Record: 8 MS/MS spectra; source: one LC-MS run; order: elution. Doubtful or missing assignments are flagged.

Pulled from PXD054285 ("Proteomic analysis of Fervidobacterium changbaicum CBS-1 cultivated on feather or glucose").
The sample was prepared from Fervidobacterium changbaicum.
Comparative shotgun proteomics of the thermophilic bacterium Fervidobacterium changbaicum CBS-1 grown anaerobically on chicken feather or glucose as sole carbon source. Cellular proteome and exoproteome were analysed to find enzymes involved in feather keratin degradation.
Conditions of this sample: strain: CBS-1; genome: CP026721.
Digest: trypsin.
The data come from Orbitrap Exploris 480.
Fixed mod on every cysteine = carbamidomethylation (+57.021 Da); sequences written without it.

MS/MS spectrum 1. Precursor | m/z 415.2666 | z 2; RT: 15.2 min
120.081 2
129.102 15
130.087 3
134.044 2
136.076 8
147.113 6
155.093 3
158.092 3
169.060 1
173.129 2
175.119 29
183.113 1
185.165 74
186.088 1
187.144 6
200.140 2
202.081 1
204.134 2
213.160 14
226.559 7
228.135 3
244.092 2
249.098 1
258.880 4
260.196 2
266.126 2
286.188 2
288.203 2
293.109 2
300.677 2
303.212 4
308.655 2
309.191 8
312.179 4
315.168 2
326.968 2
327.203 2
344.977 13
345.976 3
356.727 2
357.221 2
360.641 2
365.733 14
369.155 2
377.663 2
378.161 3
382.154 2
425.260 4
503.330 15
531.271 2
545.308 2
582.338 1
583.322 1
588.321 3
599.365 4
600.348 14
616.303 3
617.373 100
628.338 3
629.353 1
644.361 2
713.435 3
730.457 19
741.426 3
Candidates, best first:
1. VINSLKR (0.65)
Peak identities:
- y(1)-NH3, 158.092
- y(1), 175.119
- a(2), 185.165
- int IN-CO, 200.140
- int NS, 202.081
- b(2), 213.160
- int IN, 228.135
- y(2)-NH3, 286.188
- y(5)-NH3(2+), 300.677
- y(2), 303.212
- y(5)(2+), 309.191
- int INS, 315.168
- b(3), 327.203
- y(6)-H2O(2+), 356.727
- y(6)-NH3(2+), 357.221
- y(6)(2+), 365.733
- y(4), 503.330
- y(5)-H2O, 599.365
- y(5)-NH3, 600.348
- y(5), 617.373
- y(6)-NH3, 713.435
- y(6), 730.457

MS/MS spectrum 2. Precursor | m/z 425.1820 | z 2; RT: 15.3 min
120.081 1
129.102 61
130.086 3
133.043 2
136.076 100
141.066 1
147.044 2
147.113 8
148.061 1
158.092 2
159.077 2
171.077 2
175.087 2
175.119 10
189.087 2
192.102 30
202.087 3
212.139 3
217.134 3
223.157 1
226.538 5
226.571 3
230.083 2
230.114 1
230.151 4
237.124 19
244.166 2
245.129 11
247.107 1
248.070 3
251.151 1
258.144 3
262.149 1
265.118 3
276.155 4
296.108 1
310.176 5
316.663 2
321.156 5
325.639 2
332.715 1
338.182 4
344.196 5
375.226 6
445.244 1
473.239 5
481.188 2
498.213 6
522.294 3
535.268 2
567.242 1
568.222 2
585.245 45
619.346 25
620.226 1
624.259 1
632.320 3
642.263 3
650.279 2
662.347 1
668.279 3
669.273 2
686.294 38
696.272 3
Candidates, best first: unidentified

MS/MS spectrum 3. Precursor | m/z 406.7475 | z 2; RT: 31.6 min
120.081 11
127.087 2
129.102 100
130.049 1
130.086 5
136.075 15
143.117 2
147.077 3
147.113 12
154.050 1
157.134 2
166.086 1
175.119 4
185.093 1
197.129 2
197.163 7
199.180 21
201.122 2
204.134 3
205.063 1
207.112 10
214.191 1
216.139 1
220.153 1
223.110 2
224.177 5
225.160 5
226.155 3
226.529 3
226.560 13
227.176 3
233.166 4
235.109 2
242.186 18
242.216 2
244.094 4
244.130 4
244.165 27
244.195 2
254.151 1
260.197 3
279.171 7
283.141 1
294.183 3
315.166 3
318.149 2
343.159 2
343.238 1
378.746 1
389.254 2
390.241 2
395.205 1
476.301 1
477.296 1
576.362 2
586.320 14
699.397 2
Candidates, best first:
1. LIGEGVPK (0.65)
Peak identities:
- y(1)-H2O, 129.102
- y(1)-NH3, 130.086
- y(1), 147.113
- a(2), 199.180
- y(2)-H2O, 226.155
- b(2), 227.176
- int GEG, 244.094
- y(2), 244.165
- int GVP, 254.151
- int GEGV, 343.159
- y(3), 343.238
- y(6), 586.320
- y(7), 699.397

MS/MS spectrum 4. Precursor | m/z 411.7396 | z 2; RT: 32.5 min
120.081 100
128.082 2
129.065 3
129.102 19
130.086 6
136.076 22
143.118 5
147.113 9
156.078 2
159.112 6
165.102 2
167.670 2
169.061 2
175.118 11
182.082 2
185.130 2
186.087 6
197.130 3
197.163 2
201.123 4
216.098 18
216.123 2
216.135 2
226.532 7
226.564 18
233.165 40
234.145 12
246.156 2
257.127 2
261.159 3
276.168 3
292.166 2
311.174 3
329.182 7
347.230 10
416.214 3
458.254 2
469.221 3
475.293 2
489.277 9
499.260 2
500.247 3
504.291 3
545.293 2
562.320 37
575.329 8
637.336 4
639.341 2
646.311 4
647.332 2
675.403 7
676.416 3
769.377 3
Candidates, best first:
1. FISQLSK (0.95)
PTMs: none | Organism: Fervidobacterium changbaicum
Peak identities:
- immonium F, 120.081
- y(1)-H2O, 129.102
- y(1)-NH3, 130.086
- y(1), 147.113
- int IS, 201.123
- int SQ, 216.098
- y(2)-H2O, 216.135
- a(2), 233.165
- y(2), 234.145
- b(2), 261.159
- int ISQ-H2O, 311.174
- int ISQ, 329.182
- y(3), 347.230
- int SQLS, 416.214
- y(5)-NH3, 545.293
- y(5), 562.320
- y(6), 675.403

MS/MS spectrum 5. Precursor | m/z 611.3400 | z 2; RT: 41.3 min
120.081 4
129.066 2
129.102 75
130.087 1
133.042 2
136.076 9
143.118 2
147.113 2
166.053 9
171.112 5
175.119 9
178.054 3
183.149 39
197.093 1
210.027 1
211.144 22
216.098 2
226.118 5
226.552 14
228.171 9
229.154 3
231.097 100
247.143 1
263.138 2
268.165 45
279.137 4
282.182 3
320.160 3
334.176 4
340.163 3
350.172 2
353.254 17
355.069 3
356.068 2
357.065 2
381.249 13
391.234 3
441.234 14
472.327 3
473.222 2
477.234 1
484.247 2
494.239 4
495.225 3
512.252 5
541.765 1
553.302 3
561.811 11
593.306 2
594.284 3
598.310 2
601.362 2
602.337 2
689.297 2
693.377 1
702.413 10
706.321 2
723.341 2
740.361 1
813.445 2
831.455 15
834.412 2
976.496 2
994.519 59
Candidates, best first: unidentified

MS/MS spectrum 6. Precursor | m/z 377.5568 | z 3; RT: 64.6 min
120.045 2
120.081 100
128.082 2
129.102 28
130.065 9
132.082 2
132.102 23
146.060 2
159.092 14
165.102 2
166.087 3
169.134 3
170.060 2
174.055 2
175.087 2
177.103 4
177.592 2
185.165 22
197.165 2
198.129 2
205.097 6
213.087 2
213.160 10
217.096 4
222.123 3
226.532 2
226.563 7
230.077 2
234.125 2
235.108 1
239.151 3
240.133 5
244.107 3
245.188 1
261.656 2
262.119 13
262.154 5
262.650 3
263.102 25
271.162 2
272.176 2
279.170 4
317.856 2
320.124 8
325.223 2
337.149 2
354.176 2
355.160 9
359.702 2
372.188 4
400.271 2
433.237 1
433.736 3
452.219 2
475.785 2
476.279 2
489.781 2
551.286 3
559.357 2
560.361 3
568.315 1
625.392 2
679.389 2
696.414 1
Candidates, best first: no peptide assigned

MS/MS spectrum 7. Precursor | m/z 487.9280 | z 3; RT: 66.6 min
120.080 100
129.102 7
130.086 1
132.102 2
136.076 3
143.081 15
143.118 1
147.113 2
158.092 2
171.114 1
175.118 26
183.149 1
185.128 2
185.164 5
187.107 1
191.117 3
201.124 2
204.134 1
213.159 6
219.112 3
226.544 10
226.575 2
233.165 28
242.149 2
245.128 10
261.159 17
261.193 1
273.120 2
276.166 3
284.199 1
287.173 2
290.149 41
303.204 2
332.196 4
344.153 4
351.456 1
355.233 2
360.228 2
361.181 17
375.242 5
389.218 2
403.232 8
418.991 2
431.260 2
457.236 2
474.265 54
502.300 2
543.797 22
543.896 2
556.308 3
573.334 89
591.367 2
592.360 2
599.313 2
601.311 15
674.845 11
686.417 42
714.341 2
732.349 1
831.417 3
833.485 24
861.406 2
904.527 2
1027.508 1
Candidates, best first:
1. LFDVRVEDIAER (0.90)
PTMs: none | Organism: Fervidobacterium changbaicum
Peak identities:
- immonium F, 120.080
- y(1)-NH3, 158.092
- y(1), 175.118
- a(2), 233.165
- b(2), 261.159
- y(9)(2+), 543.797
- y(10)(2+), 601.311
- y(11)(2+), 674.845
- y(6)-H2O, 714.341
- y(6), 732.349
- y(7), 831.417
Apparently also in the isolation window: AAFLVIADR, 2+, precursor 488.28. Ions: b(2) 143.081, b(3) 290.149, y(3) 361.181, b(4) 403.232, y(4) 474.265, b(5) 502.300, y(5) 573.334, b(7) 686.417, y(7) 833.485, y(8) 904.527

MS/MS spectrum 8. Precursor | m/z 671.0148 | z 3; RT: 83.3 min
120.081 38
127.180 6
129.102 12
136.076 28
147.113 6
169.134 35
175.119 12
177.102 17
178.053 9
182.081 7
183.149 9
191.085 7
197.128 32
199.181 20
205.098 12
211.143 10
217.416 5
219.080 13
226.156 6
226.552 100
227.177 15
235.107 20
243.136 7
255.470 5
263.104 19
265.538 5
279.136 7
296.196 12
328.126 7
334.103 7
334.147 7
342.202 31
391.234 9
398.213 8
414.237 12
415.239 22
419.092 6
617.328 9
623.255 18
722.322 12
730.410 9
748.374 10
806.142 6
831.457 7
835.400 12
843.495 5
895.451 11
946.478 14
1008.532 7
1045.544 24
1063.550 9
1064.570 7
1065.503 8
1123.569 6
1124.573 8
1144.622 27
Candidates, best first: none found